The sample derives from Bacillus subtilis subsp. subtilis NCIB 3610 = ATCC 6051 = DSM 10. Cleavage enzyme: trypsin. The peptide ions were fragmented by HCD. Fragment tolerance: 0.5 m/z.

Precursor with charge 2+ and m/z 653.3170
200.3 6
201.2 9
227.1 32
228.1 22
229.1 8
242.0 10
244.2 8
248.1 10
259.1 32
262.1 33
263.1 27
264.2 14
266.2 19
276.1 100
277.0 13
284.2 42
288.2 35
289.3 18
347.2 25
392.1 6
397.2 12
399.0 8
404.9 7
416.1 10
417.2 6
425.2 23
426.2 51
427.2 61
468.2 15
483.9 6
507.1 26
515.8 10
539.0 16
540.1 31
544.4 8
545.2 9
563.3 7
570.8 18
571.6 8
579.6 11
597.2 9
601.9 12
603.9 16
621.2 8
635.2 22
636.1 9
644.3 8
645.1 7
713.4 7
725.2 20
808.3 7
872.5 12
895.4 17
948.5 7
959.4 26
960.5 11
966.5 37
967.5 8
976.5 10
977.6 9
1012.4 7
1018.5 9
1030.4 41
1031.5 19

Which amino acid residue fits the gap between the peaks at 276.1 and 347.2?
Gap 71.1: alanine (A), residue mass 71.0.

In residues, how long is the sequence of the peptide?
Its length is 12 residues.

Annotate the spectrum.
284.2 is y2, 397.2 is y3, 468.2 is y4, 597.2 is y5, 725.2 is y7, 872.5 is y8, 959.4 is y9, 1030.4 is y10, 515.8 is y10^2, 276.1 is b2, 347.2 is b3, 266.2 is y2-18, 1012.4 is y10-18, 259.1 is b2-17, 416.1 is b4-18, 563.3 is b5-18, 621.2 is b6-17, 248.1 is a2, 644.3 is precursor-18^2, 960.5 is y9+i, 1031.5 is y10+i

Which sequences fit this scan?
FQASM[Oxidation]GAEAIHK
Assignment confidence: 99%